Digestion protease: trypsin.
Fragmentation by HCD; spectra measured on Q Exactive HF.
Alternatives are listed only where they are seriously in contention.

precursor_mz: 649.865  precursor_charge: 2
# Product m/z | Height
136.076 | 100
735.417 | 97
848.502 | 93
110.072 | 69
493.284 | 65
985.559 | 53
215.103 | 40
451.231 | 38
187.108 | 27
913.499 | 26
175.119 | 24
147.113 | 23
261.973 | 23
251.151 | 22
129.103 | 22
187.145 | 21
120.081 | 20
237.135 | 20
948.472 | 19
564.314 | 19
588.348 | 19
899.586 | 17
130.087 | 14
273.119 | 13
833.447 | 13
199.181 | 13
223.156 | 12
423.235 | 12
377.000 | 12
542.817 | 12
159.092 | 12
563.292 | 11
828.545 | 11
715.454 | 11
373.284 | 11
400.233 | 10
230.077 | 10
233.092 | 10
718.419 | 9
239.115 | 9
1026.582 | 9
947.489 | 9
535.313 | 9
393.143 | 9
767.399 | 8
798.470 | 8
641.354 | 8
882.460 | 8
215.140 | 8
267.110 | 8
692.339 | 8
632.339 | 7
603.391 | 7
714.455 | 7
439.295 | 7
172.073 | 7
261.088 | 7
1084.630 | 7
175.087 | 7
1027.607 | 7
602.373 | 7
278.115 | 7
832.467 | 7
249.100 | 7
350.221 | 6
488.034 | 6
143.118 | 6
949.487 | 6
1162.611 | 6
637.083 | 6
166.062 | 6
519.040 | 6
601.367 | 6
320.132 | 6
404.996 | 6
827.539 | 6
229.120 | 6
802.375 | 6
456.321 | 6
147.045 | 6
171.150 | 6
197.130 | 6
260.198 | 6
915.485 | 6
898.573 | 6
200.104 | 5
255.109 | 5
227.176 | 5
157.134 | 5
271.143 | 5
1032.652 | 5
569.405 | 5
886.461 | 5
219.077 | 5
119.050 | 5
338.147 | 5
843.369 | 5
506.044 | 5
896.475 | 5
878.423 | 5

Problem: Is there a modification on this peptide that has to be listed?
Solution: None.

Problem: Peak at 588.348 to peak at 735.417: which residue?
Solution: Taking the difference yields 147.069, in agreement with phenylalanine (F), residue mass 147.068.

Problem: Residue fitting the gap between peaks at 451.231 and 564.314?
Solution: The gap comes to 113.083. The residue that fits is leucine or isoleucine (L/I), residue mass 113.084.

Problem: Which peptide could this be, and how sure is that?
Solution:
* DVVHLFSNIVR	confident, 99%

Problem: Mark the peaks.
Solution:
110.07 Imm-H
120.08 Imm-F
175.12 y1
187.11 a2
215.10 b2
223.16 int. HL-CO
237.14 int. VH
251.15 int. HL
350.22 int. VHL
423.24 a4
451.23 b4
493.28 y8²⁺
542.82 y9²⁺
564.31 b5
588.35 y5
641.35 precursor-NH3²⁺
735.42 y6
848.50 y7
985.56 y8
1084.63 y9
Likely interfering peptide: THGFDGLDLDWEYPGAR, 3+, precursor 650.30. Ions: b2 239.12, y4 400.23, y5 563.29, y6 692.34, b8 843.37, y7 878.42